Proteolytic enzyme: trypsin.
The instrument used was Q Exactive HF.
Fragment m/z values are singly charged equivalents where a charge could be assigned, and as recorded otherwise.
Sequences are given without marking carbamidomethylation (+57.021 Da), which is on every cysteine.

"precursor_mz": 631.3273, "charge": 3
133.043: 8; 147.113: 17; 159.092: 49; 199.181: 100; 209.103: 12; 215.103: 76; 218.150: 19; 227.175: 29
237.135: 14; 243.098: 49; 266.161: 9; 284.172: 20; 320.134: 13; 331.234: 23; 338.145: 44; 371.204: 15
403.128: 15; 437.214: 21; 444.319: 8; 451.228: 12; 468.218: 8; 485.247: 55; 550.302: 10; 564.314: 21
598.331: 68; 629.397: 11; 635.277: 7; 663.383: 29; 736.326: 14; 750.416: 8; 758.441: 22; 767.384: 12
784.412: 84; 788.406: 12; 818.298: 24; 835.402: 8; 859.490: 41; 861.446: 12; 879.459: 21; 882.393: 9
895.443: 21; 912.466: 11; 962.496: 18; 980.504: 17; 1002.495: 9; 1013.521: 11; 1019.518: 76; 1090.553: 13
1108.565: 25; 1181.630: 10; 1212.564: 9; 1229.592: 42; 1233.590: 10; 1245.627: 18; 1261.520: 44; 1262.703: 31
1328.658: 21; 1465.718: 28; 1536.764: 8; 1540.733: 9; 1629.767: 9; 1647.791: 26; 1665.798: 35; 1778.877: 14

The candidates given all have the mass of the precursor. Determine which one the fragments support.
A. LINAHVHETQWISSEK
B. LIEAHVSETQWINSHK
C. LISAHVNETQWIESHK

(B)
Matched b and y ions stand at 4 for A, 21 for B and 6 for C.

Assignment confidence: 99%
Labelled peaks: [(147.113, "y1"), (284.172, "y2"), (371.204, "y3"), (485.247, "y4"), (598.331, "y5"), (784.412, "y6"), (912.466, "y7"), (1013.521, "y8"), (1229.592, "y10"), (1328.658, "y11"), (1465.718, "y12"), (1536.764, "y13"), (1665.798, "y14"), (1778.877, "y15"), (227.175, "b2"), (564.314, "b5"), (663.383, "b6"), (750.416, "b7"), (879.459, "b8"), (980.504, "b9"), (1108.565, "b10"), (266.161, "y2-18"), (468.218, "y4-17"), (767.384, "y6-17"), (895.443, "y7-17"), (1212.564, "y10-17"), (1647.791, "y14-18"), (861.446, "b8-18"), (962.496, "b9-18"), (1090.553, "b10-18"), (199.181, "a2"), (209.103, "int(AH)"), (237.135, "int(HV)"), (320.134, "int(EAH-18)"), (338.145, "int(EAH)"), (437.214, "int(EAHV)"), (451.228, "int(IEAH)"), (159.092, "Imm-W")]